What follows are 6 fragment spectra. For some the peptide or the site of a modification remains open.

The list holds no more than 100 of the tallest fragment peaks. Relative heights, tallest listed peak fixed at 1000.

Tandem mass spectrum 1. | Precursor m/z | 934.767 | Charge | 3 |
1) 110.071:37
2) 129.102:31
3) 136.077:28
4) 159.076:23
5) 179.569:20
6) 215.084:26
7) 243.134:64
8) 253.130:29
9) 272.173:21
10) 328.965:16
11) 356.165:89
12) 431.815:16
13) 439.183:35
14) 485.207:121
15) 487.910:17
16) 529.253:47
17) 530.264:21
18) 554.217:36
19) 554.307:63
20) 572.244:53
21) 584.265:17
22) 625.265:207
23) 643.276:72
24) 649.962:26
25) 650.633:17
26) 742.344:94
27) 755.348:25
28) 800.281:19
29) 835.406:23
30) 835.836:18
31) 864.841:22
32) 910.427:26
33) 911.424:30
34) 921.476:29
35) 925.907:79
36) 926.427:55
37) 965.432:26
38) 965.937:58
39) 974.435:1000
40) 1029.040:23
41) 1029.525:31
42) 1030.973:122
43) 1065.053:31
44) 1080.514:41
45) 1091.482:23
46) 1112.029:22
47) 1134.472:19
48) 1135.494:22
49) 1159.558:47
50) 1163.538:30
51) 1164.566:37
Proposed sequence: (-18.01)-EMLESAVLPPEDMSQSGPSGSHPQGPR (40%)
Assigned peaks: 974.44 y19++, 625.27 b6-H2O, 1030.97 y20++, 485.21 b4, 742.34 b7, 356.17 b3, 925.91 y18++, 643.28 b6, 243.13 internal LE, 554.31 y5, 965.94 y19-NH3++, 572.24 b5, 1159.56 y23++, 1080.51 y21++, 110.07 immonium H, 439.18 internal PPED, 1163.54 y12, 965.43 y19-H2O++, 215.08 a2, 755.35 y15++, 835.41 y8, 159.08 internal SA, 272.17 y2

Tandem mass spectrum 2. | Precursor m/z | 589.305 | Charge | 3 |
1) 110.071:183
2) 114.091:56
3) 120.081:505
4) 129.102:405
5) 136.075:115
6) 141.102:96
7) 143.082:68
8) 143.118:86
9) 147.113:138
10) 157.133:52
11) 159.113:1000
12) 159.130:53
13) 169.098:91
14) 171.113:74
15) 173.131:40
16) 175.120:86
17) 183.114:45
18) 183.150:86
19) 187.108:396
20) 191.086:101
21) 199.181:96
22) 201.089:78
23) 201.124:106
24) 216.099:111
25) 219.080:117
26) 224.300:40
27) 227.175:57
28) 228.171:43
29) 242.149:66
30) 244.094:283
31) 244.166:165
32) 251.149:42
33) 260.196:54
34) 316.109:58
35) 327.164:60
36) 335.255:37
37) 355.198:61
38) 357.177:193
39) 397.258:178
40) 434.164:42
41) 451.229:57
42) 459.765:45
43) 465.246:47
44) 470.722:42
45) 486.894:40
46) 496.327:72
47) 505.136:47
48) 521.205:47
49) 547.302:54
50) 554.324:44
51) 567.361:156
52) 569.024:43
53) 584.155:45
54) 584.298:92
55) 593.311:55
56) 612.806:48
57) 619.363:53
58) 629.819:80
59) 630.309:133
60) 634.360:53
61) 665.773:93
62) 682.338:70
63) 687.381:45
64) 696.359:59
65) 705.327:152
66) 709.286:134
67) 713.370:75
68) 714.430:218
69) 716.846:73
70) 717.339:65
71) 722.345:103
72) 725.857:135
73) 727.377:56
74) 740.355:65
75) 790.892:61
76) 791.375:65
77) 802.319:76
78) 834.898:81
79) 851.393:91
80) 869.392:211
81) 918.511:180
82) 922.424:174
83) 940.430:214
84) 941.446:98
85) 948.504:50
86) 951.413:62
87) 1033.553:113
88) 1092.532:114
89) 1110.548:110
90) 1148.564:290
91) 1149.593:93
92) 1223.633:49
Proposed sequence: SVNEILGLAESS(-18.01)PNEPK (55%); or SVNEILGLAES(-18.01)SPNEPK (20%); or SVNEILGLAESSPNE(-18.01)PK (15%)
Protein match: Caspase activity and apoptosis inhibitor 1 (CAAP1, Q9H8G2)
Assigned peaks (first sequence): 159.11 a2, 129.10 y1-H2O, 187.11 b2, 940.43 y9, 869.39 y8, 357.18 internal NEI, 922.42 y9-H2O, 244.17 y2, 147.11 y1, 1092.53 y11-H2O, 1110.55 y11, 722.35 y7-H2O, 584.30 y5, 169.10 b2-H2O, 851.39 y8-H2O, 713.37 b7, 242.15 internal GLA, 740.36 y7, 355.20 y3-H2O, 327.16 y6++, 696.36 b7-NH3, 1223.63 y12, 470.72 y9++

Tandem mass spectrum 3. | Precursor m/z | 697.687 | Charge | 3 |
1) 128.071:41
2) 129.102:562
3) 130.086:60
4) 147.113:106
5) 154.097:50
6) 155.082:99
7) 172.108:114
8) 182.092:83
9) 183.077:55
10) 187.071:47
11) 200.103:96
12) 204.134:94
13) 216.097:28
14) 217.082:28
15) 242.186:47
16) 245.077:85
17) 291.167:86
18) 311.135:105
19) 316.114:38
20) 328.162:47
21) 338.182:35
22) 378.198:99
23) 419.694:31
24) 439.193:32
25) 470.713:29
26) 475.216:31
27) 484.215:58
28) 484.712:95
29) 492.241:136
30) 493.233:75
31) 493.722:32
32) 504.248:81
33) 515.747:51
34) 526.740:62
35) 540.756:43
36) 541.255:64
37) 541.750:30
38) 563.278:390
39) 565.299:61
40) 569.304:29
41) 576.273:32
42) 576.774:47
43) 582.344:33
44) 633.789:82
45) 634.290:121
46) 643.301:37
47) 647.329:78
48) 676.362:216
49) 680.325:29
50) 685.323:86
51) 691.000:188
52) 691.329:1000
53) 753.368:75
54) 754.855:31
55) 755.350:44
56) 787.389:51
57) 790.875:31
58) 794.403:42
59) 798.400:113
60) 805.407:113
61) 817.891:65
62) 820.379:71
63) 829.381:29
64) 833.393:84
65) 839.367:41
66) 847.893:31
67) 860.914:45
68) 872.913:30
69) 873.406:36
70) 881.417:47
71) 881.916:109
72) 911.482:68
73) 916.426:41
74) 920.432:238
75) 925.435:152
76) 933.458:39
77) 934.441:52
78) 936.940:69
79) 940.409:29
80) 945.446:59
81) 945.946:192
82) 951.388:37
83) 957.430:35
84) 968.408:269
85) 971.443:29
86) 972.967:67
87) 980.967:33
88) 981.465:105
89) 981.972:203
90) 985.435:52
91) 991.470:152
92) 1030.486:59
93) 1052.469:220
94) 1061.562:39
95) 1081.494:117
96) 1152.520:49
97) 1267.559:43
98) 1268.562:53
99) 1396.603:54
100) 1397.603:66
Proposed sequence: KLETNPDIKPSNVEPMEK, carrying a sodium ion in place of a proton (+21.982 Da) at an undetermined site (90%)
Protein match: Guanine nucleotide-binding protein-like 3 (GNL3, Q9BVP2)
Assigned peaks: 129.10 y1-H2O, 1052.47 y9, 981.97 y17++, 925.44 y16++, 798.40 b7, 147.11 y1, 504.25 y4, 647.33 y11++, 753.37 y13++, 911.48 b8, 972.97 b17++, 526.74 y9++, 130.09 y1-NH3, 242.19 b2, 860.91 y15++, 794.40 b14++, 916.43 y16-H2O++

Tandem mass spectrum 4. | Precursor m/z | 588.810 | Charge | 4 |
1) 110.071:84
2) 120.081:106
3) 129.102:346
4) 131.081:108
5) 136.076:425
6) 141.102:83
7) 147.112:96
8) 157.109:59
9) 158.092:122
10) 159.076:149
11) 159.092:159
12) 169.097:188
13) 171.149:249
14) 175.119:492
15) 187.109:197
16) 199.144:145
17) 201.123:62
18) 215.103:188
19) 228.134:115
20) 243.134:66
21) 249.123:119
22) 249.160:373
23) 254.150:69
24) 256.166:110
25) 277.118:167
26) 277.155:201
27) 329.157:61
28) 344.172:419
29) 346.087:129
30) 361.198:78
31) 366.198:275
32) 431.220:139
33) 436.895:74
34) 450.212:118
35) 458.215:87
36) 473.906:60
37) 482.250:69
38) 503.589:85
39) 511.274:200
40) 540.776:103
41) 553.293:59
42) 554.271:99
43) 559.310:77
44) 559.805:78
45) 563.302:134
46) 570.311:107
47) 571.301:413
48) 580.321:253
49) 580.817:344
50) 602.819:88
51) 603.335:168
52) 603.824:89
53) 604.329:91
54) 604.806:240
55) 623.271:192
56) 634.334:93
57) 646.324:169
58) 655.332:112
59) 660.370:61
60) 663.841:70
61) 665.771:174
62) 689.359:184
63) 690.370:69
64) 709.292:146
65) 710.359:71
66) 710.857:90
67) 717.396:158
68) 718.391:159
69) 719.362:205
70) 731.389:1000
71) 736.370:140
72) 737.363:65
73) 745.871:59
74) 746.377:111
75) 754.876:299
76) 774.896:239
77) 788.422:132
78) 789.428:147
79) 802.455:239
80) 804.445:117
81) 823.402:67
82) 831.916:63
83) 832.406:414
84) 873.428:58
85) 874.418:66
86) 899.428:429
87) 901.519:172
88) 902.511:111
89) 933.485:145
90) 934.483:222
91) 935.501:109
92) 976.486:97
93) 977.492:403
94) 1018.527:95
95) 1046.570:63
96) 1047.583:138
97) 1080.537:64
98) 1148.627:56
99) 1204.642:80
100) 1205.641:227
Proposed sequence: (+57.02)-HGYEKPTPIQTQAIPAIMSGR (45%); or H(+57.02)GYEKPTPIQTQAIPAIMSGR (15%); or HGYE(+57.02)KPTPIQTQAIPAIMSGR (5%); or HGYEK(+57.02)PTPIQTQAIPAIMSGR (5%)
Assigned peaks (first sequence): 731.39 y7, 175.12 y1, 136.08 immonium Y, 754.88 b13++, 366.20 y7++, 604.81 b10++, 719.36 b12++, 646.32 b11-H2O++, 563.30 y5, 158.09 y1-NH3, 450.21 y4, 655.33 b11++, 746.38 b13-NH3++, 540.78 b9++, 634.33 y6, 710.86 b12-NH3++, 503.59 b13+++, 110.07 immonium H, 710.36 b12-H2O++, 1080.54 b9, 157.11 y1-H2O, 745.87 b13-H2O++

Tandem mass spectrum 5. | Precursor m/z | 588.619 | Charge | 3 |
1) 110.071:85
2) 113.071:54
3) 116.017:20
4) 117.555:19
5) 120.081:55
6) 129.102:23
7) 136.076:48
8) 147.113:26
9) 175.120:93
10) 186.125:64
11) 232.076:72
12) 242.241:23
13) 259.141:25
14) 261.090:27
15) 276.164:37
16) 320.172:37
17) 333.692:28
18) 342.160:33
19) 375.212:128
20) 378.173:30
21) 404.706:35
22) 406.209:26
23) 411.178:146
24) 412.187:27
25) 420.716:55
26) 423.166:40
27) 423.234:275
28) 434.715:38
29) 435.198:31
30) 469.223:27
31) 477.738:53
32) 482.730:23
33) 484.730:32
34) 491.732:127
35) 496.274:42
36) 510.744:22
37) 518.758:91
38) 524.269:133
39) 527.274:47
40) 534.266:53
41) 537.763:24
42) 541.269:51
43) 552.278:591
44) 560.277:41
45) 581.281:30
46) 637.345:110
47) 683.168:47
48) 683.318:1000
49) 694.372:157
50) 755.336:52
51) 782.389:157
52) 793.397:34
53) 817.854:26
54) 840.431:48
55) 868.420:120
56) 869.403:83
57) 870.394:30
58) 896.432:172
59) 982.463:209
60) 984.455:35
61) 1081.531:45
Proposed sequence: no confident match

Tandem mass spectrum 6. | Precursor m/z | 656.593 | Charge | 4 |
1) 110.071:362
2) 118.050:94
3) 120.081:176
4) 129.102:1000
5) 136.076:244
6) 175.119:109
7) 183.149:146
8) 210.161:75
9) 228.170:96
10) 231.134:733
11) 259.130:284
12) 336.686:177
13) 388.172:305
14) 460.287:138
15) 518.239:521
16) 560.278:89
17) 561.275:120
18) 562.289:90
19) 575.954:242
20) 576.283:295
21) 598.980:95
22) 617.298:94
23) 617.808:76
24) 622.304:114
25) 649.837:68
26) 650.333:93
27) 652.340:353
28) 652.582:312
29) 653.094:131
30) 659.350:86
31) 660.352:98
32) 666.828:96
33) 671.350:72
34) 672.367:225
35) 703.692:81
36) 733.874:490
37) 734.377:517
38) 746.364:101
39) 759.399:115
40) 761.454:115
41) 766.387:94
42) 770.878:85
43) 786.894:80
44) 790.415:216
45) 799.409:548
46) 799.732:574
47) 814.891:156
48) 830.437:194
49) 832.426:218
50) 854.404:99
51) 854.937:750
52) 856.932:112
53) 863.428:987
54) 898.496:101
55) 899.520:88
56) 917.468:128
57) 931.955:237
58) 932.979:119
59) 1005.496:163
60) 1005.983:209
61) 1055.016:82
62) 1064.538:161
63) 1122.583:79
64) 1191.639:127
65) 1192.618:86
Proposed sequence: KVTSVVFHPSQDLVFSASPDATIR, carrying a sodium ion in place of a proton (+21.982 Da) at an undetermined site (90%)
Protein match: Pre-mRNA-processing factor 19 (PRPF19, Q9UMS4)
Assigned peaks: 863.43 y16++, 799.41 y22+++, 110.07 immonium H, 652.34 precursor-NH3++++, 931.96 y17++, 672.37 y6, 832.43 y23+++, 830.44 y8, 336.69 y6++, 120.08 immonium F, 1005.50 y18++, 1064.54 y10, 814.89 y15++, 460.29 y4, 917.47 y9, 932.98 b17++, 759.40 y7, 761.45 b7, 175.12 y1, 854.40 y16-H2O++, 228.17 b2, 1055.02 y19++, 703.69 y19+++, 210.16 b2-H2O

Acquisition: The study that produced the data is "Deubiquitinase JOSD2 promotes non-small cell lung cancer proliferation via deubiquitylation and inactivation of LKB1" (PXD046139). The sample was sourced from Homo sapiens. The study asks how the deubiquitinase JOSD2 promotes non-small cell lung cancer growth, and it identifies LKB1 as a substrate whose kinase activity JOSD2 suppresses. 293FT/293T cells expressing JOSD2-HA or JOSD2-SBP (or vector); NP40/RIPA lysis; HA-bead or streptavidin pull-down; on-bead trypsin digestion; LC-MS/MS on a Q Exactive Plus. Sample conditions: material: cell lysate affinity pull-down. The proteins had been digested by trypsin. MS/MS on Q Exactive Plus, fragmentation by HCD.